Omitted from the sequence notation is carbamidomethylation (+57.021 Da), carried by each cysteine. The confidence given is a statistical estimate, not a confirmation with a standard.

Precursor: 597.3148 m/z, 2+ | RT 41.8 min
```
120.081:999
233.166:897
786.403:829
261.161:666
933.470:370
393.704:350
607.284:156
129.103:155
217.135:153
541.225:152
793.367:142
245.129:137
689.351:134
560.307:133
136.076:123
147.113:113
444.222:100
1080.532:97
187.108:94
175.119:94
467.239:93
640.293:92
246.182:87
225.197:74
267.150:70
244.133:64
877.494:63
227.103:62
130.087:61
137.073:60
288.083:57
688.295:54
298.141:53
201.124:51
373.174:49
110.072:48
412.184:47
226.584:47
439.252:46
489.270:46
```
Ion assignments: {"120.081": "Imm-F", "129.103": "y_1-H2O", "130.087": "y_1-NH3", "147.113": "y_1", "217.135": "int(FP-CO)", "227.103": "int(PE)", "233.166": "a_2", "245.129": "int(FP)", "246.182": "y_2", "261.161": "b_2", "298.141": "int(PEA)", "393.704": "y_7(2+)", "412.184": "int(PEAN)", "467.239": "y_8(2+)", "489.270": "y_4", "541.225": "int(PEANE)", "560.307": "y_5", "640.293": "int(PEANEV)", "689.351": "y_6", "786.403": "y_7", "933.470": "y_8", "1080.532": "y_9"}
ID: IFFPEANEVK
Confidence: very strong, 99%
PTMs: none | Formula: C57H84N12O16 | Calculated mass: 1192.6128 Da | Mass error: +1.9 ppm | Matched intensity: 80% | Bonds covered: 8 of 9 | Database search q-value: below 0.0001 | Precursor neutral mass: 1192.615 Da | Residues the ladder does not order: N7-E8

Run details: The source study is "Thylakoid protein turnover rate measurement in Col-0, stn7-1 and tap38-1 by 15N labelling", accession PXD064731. The sample material stems from Arabidopsis thaliana. Enzyme: trypsin. The instrument was Orbitrap Exploris 240, and the fragmentation method was HCD.